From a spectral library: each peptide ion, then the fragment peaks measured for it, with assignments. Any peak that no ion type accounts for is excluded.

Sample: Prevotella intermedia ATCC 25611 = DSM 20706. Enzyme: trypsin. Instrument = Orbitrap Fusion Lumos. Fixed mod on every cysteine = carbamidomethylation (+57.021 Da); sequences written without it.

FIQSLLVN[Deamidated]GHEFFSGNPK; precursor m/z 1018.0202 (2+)
120.080   51 immonium F
129.102   33 y(1)-H2O
147.112   32 y(1)
198.087   34 internal QS-H2O
216.098   25 internal QS
233.165   100 a(2)
242.150   17 internal IQ
244.165   96 y(2)
261.160   43 b(2)
311.171   38 internal IQS-H2O
329.182   27 internal IQS
389.219   49 b(3)
458.241   49 b(4)-H2O
476.252   42 b(4)
502.263   52 y(5)
571.324   24 b(5)-H2O
649.334   28 y(6)
796.400   37 y(7)
879.433   23 y(16)-NH3^2+
925.445   37 y(8)
1062.499   28 y(9)
1119.522   68 y(10)
1216.548   19 y(11)-H2O
1234.552   93 y(11)
1333.618   84 y(12)
1446.703   68 y(13)
1559.783   21 y(14)
1646.826   31 y(15)
Match confidence: 0.99